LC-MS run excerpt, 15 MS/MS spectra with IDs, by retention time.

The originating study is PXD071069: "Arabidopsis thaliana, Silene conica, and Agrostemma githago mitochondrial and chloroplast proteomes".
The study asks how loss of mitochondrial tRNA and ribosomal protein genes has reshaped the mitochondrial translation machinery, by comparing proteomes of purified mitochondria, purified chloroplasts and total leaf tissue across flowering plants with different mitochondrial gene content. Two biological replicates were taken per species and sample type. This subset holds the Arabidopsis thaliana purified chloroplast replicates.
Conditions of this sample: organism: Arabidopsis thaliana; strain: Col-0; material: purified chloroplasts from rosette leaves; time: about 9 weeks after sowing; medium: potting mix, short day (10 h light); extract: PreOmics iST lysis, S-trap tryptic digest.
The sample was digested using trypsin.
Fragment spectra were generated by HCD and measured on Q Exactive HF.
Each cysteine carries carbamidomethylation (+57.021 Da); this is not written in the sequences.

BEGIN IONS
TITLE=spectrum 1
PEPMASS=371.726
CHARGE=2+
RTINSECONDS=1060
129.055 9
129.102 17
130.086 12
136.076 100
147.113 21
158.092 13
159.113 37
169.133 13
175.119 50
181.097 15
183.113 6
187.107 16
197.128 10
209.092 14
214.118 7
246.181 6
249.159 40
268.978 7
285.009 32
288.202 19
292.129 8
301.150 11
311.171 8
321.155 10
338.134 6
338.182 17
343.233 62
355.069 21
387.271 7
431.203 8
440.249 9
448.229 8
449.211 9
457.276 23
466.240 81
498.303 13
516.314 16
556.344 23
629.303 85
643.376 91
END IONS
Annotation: y1 at 147.11; y2 at 246.18; y3 at 343.23; y4 at 457.28; y5 at 556.34; y6 at 643.38; b2 at 187.11; y1-H2O at 129.10; y1-NH3 at 130.09; y4-NH3 at 440.25; a2 at 159.11; int SVN at 301.15; int VNP at 311.17
Best hit: VSVNPVK
Reliability: 0.99
Also possible: none in contention

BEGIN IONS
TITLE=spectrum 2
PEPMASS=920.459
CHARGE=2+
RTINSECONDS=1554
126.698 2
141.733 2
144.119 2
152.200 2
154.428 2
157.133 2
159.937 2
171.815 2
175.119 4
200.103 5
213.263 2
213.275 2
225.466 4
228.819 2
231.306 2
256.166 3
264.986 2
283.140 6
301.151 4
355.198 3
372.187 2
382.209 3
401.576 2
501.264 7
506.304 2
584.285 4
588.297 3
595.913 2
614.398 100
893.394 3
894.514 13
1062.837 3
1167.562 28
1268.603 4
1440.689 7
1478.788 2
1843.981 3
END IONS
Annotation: y5 at 588.30; y11 at 1167.56; y11++ at 584.29; y12 at 1268.60; y14 at 1440.69; b2 at 200.10; b3 at 301.15; b5 at 501.26; b3-H2O at 283.14; b4-H2O at 382.21
Best hit: AQTVTATPPANEASPEQK
Reliability: 0.90
Also possible: none in contention

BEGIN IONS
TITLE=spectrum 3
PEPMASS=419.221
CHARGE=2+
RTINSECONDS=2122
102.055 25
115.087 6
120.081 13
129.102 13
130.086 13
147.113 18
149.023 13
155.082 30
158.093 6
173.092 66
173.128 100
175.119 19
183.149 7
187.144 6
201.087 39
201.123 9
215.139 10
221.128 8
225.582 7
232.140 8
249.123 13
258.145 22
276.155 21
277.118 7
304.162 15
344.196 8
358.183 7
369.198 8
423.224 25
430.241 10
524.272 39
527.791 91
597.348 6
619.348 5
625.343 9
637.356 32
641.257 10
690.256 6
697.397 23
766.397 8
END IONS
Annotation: y1 at 147.11; y2 at 276.16; y3 at 423.22; y4 at 524.27; y5 at 637.36; y6 at 766.40; b2 at 201.09; y1-H2O at 129.10; y1-NH3 at 130.09; y2-H2O at 258.15; y5-H2O at 619.35; a2 at 173.09; imm E at 102.06; imm F at 120.08
Best hit: AEITFEK
Reliability: 0.99
Also possible: none in contention

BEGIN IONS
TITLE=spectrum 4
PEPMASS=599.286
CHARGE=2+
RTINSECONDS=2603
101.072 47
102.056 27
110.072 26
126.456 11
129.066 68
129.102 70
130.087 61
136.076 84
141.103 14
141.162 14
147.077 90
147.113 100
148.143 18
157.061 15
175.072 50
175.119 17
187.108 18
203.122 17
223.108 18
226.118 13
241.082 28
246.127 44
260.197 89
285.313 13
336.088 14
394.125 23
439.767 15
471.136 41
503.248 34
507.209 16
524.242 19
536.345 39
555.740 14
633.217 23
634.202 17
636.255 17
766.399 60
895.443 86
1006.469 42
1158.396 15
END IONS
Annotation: y1 at 147.11; y2 at 260.20; y4 at 536.35; y6 at 766.40; y7 at 895.44; b2 at 175.07; y1-H2O at 129.10; y1-NH3 at 130.09; y8-NH3 at 1006.47; y8-H2O++ at 503.25; b2-H2O at 157.06; a2 at 147.08; int DDY at 394.13; int DDYI at 507.21; imm Q at 101.07; imm E at 102.06; imm Y at 136.08
Best hit: SSQEDDYILK
Reliability: 0.99
Also possible: none in contention

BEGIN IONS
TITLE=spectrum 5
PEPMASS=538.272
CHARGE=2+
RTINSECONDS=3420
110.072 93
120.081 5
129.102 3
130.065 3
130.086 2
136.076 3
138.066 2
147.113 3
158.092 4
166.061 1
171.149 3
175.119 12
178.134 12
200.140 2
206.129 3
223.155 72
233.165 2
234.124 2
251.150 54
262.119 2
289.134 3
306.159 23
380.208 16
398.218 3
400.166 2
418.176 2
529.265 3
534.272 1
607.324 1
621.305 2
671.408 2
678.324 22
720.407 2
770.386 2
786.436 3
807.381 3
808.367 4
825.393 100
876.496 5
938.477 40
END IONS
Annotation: y1 at 175.12; y2 at 306.16; y4 at 534.27; y5 at 621.31; y6 at 678.32; y7 at 825.39; y8 at 938.48; b2 at 251.15; b3 at 398.22; b7 at 770.39; y1-NH3 at 158.09; y2-NH3 at 289.13; y3-NH3 at 418.18; y7-H2O at 807.38; y7-NH3 at 808.37; b3-H2O at 380.21; a2 at 223.16; p-H2O++ at 529.27; imm H at 110.07; imm F at 120.08
Best hit: HLFGSVEMR
Reliability: 0.99
Also possible: none in contention

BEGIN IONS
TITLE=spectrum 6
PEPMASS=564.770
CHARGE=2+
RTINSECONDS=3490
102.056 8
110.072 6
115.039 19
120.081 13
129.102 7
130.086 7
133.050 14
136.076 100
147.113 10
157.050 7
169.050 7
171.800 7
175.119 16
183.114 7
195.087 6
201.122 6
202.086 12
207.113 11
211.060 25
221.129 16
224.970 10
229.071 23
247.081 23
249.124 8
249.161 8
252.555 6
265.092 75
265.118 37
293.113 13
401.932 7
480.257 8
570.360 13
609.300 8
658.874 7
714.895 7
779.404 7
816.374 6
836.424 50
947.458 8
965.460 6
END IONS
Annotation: y1 at 175.12; y4 at 480.26; y5 at 609.30; y7 at 779.40; y8 at 836.42; y9 at 965.46; b2 at 293.11; y9-H2O at 947.46; a2 at 265.12; imm E at 102.06; imm F at 120.08; imm Y at 136.08
Best hit: YEGGLEAFSR
Reliability: 0.99
Also possible: none in contention

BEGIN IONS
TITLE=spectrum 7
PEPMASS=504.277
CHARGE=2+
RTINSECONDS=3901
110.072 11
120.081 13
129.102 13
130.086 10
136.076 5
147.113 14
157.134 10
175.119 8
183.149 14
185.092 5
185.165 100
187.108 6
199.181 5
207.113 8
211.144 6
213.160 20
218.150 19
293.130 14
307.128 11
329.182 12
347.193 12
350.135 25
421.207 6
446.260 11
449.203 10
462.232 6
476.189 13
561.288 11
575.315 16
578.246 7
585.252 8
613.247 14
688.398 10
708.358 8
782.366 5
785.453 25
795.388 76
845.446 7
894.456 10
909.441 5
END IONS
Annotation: y1 at 147.11; y2 at 218.15; y3 at 347.19; y4 at 446.26; y5 at 561.29; y6 at 708.36; y7 at 795.39; y8 at 894.46; b2 at 213.16; y1-H2O at 129.10; y1-NH3 at 130.09; y3-H2O at 329.18; a2 at 185.17; int VS at 187.11; int SFD at 350.14; int VSFD at 449.20; imm F at 120.08
Best hit: LVSFDVEAK
Reliability: 0.90
Also possible: none in contention

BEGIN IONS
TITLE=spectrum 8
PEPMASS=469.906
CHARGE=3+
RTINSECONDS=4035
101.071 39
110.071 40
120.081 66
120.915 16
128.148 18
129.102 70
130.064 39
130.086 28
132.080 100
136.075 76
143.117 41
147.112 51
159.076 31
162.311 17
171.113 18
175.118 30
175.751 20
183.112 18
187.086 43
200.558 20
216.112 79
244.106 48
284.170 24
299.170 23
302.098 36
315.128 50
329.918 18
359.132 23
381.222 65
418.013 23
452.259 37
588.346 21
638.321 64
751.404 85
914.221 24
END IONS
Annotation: y1 at 147.11; y2 at 284.17; y3 at 381.22; y4 at 452.26; y6 at 638.32; y7 at 751.40; b2 at 244.11; b3 at 359.13; y1-H2O at 129.10; y1-NH3 at 130.09; a2 at 216.11; int AQV at 299.17; int DAQ at 315.13; imm Q at 101.07; imm H at 110.07
Best hit: GWDAQVLGEAPHK
Reliability: 0.99
Also possible: none in contention

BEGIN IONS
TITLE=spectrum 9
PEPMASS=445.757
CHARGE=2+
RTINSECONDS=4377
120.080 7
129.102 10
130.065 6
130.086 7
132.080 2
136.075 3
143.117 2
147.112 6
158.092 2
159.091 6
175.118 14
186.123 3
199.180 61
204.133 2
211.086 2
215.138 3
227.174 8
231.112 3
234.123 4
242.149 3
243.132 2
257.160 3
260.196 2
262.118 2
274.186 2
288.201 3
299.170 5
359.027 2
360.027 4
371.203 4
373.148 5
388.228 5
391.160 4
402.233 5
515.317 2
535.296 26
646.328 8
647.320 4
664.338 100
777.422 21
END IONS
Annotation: y1 at 175.12; y2 at 274.19; y3 at 388.23; y4 at 535.30; y5 at 664.34; y6 at 777.42; b2 at 227.17; y1-NH3 at 158.09; y2-NH3 at 257.16; y3-NH3 at 371.20; y5-H2O at 646.33; a2 at 199.18; int IE-CO at 215.14; int FN-CO at 234.12; int IE at 243.13; int FN at 262.12; int EFN-H2O at 373.15; int EFN at 391.16; imm F at 120.08
Best hit: LIEFNVR
Reliability: 0.99
Also possible: none in contention

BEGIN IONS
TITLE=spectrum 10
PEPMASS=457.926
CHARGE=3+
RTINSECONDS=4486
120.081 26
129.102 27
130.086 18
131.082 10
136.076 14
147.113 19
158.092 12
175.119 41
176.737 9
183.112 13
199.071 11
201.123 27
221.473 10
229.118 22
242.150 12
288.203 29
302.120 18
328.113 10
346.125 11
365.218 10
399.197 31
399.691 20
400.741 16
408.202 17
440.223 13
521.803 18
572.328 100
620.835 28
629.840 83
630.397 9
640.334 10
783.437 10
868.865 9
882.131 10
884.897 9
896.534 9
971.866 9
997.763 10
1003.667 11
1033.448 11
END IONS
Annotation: y1 at 175.12; y6++ at 365.22; y7++ at 400.74; y9++ at 521.80; y10++ at 572.33; y11++ at 629.84; b2 at 229.12; y1-NH3 at 158.09; y7-NH3 at 783.44; y8-NH3 at 896.53; y11-H2O++ at 620.84; a2 at 201.12; int DTE-H2O at 328.11; int DTE at 346.13
Best hit: IDTELALEVGRR
Reliability: 0.99
Also possible: none in contention

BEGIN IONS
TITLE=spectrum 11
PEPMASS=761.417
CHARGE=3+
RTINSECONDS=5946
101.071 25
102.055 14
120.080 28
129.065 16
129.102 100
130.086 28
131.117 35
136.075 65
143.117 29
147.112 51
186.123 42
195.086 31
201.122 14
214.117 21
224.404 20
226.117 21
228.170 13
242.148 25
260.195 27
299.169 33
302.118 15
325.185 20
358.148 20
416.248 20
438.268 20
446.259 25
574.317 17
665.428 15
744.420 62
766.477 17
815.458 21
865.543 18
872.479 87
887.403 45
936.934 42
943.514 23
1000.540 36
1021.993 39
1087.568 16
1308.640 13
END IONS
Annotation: y1 at 147.11; y2 at 260.20; y4 at 446.26; y5 at 574.32; y7 at 744.42; y8 at 815.46; y9 at 872.48; y10 at 943.51; y11 at 1000.54; y12 at 1087.57; b2 at 228.17; b6 at 665.43; b7 at 766.48; b8 at 865.54; y1-H2O at 129.10; y1-NH3 at 130.09; int AGI at 242.15; int GIQ at 299.17; int VPQ at 325.19; int PQVL at 438.27; imm Q at 101.07
Best hit: KVPQVLTVAGSDSGAGAGIQADLK
Reliability: 0.99
Also possible: none in contention

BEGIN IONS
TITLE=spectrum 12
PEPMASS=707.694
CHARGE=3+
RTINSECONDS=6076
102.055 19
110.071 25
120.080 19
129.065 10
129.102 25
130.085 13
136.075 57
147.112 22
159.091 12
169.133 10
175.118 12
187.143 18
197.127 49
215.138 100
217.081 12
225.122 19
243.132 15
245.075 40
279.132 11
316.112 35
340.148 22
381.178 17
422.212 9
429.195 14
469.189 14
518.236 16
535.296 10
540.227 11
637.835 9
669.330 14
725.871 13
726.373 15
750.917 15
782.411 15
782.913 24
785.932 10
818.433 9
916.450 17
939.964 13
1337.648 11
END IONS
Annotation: y1 at 147.11; y3 at 381.18; y4 at 518.24; y8 at 916.45; y12 at 1337.65; y12++ at 669.33; y13++ at 725.87; y14++ at 782.41; y17++ at 939.96; b2 at 243.13; y1-H2O at 129.10; y1-NH3 at 130.09; b2-H2O at 225.12; b3-H2O at 340.15; b4-H2O at 469.19; b5-H2O at 540.23; a1 at 102.06; a2 at 215.14; int DE-CO at 217.08; int DE at 245.08; int DEA at 316.11; int INGH at 422.21; int IDEA at 429.20; imm H at 110.07; y13++ isotope at 726.37; y14++ isotope at 782.91
Best hit: EIDEALINGHIDIAVHSM[Oxidation]K
Reliability: 0.90
Also possible: none in contention

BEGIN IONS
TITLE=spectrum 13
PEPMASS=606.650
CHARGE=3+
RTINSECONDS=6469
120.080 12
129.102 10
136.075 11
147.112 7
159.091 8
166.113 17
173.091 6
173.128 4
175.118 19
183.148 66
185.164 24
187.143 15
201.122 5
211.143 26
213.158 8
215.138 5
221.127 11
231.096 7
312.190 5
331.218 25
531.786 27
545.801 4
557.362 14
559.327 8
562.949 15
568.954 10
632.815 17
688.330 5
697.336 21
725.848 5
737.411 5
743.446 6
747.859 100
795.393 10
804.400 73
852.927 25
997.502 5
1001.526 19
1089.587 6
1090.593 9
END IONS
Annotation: y1 at 175.12; y2 at 331.22; y2++ at 166.11; y4 at 559.33; y8++ at 531.79; y10++ at 632.82; y11++ at 697.34; y12++ at 747.86; y13++ at 804.40; y14++ at 852.93; y14+++ at 568.95; b2 at 211.14; y11-H2O++ at 688.33; y13-H2O++ at 795.39; a2 at 183.15; int LT-CO at 187.14; int LT at 215.14; int TE at 231.10; int PLT at 312.19; imm F at 120.08
Best hit: IPLTESDLQFDLDRR
Reliability: 0.99
Also possible: none in contention

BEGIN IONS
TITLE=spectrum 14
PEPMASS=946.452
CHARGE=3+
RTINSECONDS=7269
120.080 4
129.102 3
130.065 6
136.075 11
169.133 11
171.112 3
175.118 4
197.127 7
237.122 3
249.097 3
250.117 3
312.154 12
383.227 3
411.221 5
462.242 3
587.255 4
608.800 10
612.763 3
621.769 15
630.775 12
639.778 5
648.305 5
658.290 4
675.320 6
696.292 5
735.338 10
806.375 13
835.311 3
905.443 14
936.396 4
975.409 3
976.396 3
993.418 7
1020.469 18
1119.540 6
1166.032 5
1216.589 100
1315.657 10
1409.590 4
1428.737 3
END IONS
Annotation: y1 at 175.12; y3 at 462.24; y5 at 648.31; y6 at 735.34; y7 at 806.38; y8 at 905.44; y9 at 1020.47; y10 at 1119.54; y11 at 1216.59; y11++ at 608.80; y12 at 1315.66; y13 at 1428.74; b5 at 675.32; b7 at 936.40; b8 at 993.42; b11++ at 639.78; b12 at 1409.59; b2-NH3 at 249.10; b5-NH3 at 658.29; b8-H2O at 975.41; b8-NH3 at 976.40; b10-H2O++ at 587.26; b11-H2O++ at 630.78; b12-H2O++ at 696.29; int VP-CO at 169.13; int VA at 171.11; int VP at 197.13; int PVD at 312.15; int VPVD at 411.22; imm F at 120.08; imm Y at 136.08
Best hit: QHYFVCTGPTSMLVPVDVASGETWR
Reliability: 0.99
Also possible: none in contention

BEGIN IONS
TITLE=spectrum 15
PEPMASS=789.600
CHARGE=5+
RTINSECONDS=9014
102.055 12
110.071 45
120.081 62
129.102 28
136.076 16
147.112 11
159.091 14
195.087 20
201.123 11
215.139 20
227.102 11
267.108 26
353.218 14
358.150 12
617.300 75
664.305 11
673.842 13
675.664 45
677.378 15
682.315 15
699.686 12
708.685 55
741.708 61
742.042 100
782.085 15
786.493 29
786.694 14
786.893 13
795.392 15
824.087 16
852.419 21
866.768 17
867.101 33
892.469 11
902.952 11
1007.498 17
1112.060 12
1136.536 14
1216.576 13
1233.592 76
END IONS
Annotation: y1 at 147.11; y6 at 677.38; y8 at 892.47; y9 at 1007.50; y10 at 1136.54; y11 at 1233.59; y11++ at 617.30; y12++ at 673.84; y23+++ at 867.10; b2 at 267.11; b7 at 682.32; b8 at 795.39; b9 at 852.42; b20+++ at 675.66; b21+++ at 708.69; b22++ at 1112.06; b22+++ at 741.71; b25+++ at 866.77; y1-H2O at 129.10; y11-NH3 at 1216.58; b7-H2O at 664.31; int TI at 215.14; int PE at 227.10; imm E at 102.06; imm H at 110.07; imm F at 120.08; b22+++ isotope at 742.04
Best hit: HEGSVATIGITAHAQDHLGEVVFVELPEDNTSVSKEK
Reliability: 0.90
Also possible: none in contention